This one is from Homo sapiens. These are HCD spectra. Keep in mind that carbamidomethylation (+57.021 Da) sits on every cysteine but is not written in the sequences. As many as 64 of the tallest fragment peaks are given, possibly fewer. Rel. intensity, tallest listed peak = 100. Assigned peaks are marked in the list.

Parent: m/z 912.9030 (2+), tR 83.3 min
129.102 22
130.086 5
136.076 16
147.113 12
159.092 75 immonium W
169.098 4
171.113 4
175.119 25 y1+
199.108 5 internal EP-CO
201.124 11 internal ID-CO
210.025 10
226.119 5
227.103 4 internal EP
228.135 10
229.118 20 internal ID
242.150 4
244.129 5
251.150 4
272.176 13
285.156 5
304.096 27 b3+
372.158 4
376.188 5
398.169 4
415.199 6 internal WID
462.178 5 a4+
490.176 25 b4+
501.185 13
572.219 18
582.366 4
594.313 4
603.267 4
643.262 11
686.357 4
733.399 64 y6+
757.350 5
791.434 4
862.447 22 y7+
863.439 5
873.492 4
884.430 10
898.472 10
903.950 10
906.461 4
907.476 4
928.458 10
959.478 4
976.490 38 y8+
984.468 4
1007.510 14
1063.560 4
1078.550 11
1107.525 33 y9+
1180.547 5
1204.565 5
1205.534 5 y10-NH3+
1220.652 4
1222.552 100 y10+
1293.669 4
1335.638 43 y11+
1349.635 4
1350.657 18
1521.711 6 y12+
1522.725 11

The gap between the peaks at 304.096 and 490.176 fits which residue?
Observed difference: 186.080. Matching residue: tryptophan (W). Residue mass: 186.079.

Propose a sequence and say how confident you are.
1. DGMWIDMNEPSNFIR - 99%

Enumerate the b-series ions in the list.
b3 and b4.

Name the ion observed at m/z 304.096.
The m/z 304.096 peak is b3+, meaning the first 3 residues (DGM), charge 1+.

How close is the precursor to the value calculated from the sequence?
The m/z should be 912.9058 in theory, so the error is -3.1 ppm.

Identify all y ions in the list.
y1, y6, y7, y8, y9, y10, y11 and y12.